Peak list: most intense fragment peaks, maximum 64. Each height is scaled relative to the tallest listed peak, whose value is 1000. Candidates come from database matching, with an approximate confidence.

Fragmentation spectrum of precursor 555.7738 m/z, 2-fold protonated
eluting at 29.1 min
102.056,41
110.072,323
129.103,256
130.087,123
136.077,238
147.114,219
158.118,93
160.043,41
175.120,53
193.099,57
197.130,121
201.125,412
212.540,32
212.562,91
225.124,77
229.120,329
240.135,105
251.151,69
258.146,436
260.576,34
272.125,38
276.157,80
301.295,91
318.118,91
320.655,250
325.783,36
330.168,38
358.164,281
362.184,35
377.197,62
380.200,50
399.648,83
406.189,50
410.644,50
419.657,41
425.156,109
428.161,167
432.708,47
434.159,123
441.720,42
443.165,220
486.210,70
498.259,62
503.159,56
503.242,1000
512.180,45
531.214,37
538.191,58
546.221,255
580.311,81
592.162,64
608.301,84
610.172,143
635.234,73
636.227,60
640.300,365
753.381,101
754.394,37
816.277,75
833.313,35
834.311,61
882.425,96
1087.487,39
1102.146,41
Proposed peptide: DLELHPAC(+57.02)R
Conf.: secure, 99%
Mods: carbamidomethylation on C8; Monoisotopic mass: 1109.5288 Da; Share of listed intensity explained: 48%; Bond coverage: 7 of 8; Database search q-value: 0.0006; Organism: Homo sapiens; Peptide ends: one end was not made by the enzyme; Stretches of unproven order: A7-C8
Annotation: {"y4": 503.24, "a2": 201.13, "y5": 640.30, "b2": 229.12, "imm. H": 110.07, "b3": 358.16, "y5^2": 320.66, "y6": 753.38, "y7": 882.43, "b5": 608.30, "a5": 580.31, "y4-NH3": 486.21, "internal LH": 251.15, "y8^2": 498.26, "y6^2": 377.20, "y1": 175.12, "y3": 406.19, "y7-H2O^2": 432.71, "y7^2": 441.72, "imm. E": 102.06, "a3": 330.17}

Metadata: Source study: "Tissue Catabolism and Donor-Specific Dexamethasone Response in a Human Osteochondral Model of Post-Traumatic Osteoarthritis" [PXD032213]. Sample origin: Homo sapiens. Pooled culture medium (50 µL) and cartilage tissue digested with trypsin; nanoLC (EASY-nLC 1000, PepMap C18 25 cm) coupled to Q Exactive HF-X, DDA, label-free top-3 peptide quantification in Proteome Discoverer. Protein cleavage by trypsin. The mass spectrometer used was Q Exactive HF-X, with HCD as the fragmentation method.